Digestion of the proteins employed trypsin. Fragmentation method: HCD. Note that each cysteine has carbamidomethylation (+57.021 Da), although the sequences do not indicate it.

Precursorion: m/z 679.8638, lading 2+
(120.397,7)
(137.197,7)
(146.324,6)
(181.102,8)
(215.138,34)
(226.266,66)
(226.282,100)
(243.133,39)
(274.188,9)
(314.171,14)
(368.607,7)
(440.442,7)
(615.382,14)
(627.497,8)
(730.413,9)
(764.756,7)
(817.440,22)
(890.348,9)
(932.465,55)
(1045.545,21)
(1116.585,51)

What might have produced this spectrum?
1. LEALDSDLVEVR	0.99

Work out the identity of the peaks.
mz,ion
932.465,y8
1116.585,y10
243.133,b2
215.138,a2
817.440,y7
1045.545,y9
615.382,y5
314.171,b3
274.188,y2
730.413,y6

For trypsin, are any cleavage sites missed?
None present.